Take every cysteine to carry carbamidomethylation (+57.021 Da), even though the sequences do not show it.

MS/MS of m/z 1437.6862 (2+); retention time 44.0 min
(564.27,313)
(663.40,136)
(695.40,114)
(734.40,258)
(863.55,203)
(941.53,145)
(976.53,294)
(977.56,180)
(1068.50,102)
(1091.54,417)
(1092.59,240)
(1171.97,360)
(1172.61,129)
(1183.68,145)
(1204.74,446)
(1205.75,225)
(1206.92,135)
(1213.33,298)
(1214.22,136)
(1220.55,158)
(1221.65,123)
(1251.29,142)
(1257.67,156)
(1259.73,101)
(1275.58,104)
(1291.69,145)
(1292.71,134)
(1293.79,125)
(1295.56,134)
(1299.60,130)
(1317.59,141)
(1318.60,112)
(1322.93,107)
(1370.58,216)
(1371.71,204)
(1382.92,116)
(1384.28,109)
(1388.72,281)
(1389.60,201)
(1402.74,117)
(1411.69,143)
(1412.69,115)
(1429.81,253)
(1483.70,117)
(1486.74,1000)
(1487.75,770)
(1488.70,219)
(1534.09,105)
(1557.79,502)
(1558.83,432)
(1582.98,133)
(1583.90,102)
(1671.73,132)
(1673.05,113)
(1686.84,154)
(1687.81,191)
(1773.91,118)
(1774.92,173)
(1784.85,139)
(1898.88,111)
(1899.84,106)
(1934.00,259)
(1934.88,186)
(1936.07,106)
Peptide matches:
- VGEAGLLSVDCSEAGPGALDLEAVSDSGAK, probability 99%
Mods: only the fixed ones
Formula: C119H196N32O48S
Calculated monoisotopic mass: 2873.3600 Da
Precursor mass error: -0.8 ppm
Cleavages seen: 15 of 29
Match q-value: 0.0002
Source protein: Filamin B (FLNB, A0A5F5PVA4)
Location: 1148-1177
Annotation: y16 at 1486.74, y16 13C at 1487.75, y17 at 1557.79, y12 at 1204.74, y17 13C at 1558.83, y11 at 1091.54, y6 at 564.27, y10 at 976.53, b14 at 1388.72, y20 at 1934.00, y8 at 734.40, y15 at 1429.81, y11 13C at 1092.59, y12 13C at 1205.75, b14-H2O at 1370.58, b14-H2O 13C at 1371.71, y9 at 863.55, b14 13C at 1389.60, y18 13C at 1687.81, y20 13C at 1934.88, y10 13C at 977.56, y13-H2O at 1257.67, y18 at 1686.84, b10 at 941.53, y15-H2O at 1411.69, b13 at 1317.59, y7 at 663.40, b13-H2O at 1299.60, y19 at 1773.91, b13 13C at 1318.60, b20 at 1898.88, b20 13C at 1899.84, y13 at 1275.58, y26++ at 1259.73

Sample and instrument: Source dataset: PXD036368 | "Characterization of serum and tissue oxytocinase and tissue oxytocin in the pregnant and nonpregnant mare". Sample origin: Equus caballus. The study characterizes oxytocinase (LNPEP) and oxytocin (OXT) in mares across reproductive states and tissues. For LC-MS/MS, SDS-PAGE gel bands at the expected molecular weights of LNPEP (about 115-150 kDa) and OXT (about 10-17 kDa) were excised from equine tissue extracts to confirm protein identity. The proteins underwent trypsin digestion. MS/MS acquired on Orbitrap Fusion. Fragment masses are of low resolution, good to about 0.5 m/z.